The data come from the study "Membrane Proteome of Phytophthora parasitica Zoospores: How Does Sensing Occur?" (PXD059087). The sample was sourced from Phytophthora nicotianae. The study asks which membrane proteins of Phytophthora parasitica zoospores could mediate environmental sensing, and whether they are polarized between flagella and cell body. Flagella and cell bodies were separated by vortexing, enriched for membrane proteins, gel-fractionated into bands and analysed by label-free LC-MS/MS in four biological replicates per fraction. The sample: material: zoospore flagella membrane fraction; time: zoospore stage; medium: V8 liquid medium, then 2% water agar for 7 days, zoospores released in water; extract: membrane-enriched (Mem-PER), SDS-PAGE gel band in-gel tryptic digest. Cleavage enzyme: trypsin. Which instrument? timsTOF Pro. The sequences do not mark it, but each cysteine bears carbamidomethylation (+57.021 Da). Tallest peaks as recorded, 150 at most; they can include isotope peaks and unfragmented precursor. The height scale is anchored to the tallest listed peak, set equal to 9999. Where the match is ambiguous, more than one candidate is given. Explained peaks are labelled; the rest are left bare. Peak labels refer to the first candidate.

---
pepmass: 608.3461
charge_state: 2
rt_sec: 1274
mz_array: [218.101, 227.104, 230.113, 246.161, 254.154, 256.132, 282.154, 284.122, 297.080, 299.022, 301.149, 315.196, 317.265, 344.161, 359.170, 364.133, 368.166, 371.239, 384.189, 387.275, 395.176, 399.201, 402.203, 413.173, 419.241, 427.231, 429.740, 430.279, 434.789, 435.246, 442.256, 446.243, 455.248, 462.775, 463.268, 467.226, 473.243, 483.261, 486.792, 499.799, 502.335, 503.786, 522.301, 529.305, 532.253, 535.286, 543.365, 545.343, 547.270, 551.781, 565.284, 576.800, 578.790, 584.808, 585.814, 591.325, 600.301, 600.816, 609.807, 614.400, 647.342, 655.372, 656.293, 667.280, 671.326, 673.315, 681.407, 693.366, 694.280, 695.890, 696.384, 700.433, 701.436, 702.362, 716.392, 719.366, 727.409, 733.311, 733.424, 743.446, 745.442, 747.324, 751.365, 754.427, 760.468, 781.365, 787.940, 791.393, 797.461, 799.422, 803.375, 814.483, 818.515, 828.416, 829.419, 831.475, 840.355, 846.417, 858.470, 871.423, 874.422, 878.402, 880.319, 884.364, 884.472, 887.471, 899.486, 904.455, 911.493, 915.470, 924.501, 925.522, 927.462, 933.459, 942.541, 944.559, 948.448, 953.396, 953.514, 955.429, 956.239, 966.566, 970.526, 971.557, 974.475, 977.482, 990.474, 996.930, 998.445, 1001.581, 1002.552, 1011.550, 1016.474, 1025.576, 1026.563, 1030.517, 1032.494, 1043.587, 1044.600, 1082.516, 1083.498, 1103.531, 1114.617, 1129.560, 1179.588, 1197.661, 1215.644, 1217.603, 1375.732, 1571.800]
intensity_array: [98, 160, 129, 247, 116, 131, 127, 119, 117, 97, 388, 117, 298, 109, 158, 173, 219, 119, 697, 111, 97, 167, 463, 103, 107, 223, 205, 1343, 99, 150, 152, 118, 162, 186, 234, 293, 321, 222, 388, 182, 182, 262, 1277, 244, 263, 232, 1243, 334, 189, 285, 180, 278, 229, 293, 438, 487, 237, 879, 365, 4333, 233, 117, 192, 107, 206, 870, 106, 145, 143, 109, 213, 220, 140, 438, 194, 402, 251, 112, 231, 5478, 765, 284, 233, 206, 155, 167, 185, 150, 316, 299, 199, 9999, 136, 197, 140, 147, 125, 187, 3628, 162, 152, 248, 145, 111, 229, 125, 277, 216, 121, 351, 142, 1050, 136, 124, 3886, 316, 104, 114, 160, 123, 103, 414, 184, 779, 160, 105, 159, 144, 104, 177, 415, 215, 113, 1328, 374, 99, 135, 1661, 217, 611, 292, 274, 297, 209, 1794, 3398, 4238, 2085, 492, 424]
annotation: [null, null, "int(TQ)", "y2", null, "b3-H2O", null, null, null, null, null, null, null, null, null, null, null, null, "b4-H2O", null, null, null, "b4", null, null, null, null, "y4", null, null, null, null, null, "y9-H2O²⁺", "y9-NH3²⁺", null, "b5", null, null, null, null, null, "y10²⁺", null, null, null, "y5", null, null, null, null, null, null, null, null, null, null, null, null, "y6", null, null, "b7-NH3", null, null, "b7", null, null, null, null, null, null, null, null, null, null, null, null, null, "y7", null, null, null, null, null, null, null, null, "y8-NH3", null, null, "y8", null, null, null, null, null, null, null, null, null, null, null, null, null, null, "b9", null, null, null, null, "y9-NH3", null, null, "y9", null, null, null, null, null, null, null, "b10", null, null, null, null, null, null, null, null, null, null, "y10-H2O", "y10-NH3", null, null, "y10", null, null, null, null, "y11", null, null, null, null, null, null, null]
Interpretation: TATQAEALLAAR (confidence 0.90)
Modifications: none
Molecular formula: C51H90N16O18
Calculated mass: 1214.6619 Da
Neutral mass: 1214.678 Da
Residues the ladder does not order: A11-R12